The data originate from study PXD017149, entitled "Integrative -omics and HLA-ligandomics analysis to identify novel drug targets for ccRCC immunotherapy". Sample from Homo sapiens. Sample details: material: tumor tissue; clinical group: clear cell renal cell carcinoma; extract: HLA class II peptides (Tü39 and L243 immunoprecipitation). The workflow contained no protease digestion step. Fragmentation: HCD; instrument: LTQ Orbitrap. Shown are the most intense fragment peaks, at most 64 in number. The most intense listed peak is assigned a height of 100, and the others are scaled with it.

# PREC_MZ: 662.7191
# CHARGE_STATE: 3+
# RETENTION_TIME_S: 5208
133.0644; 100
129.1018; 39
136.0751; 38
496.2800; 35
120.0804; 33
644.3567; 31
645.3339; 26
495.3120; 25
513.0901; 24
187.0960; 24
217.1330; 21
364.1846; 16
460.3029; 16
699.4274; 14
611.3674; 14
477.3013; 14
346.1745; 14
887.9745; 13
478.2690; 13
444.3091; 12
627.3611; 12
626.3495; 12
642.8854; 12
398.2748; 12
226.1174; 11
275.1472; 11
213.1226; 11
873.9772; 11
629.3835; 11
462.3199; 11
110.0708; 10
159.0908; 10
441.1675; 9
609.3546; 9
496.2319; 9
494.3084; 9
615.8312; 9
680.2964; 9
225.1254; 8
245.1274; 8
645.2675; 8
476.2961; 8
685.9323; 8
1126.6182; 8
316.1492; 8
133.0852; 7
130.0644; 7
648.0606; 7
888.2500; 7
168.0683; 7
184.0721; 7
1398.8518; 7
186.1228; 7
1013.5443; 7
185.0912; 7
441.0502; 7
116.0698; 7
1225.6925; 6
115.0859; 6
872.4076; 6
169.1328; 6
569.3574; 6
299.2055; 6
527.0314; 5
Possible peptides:
#1 IGKVVLELERFLPQPFT (0.90)
Modified residues: none
Elemental formula: C95H152N22O24
Theoretical neutral mass: 1985.1350 Da
Error: +0.2 ppm
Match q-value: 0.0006
Residues the ladder does not order: I1-K3, V5-R10, P13-Q14, P15-T17
Ions assigned: 364.1846 -> y3+, 299.2055 -> b3+, 398.2748 -> b4+, 569.3574 -> b10++, 642.8854 -> b11++, 699.4274 -> b12++, 346.1745 -> y3-H2O+, 615.8312 -> y10-NH3++, 120.0804 -> Imm-F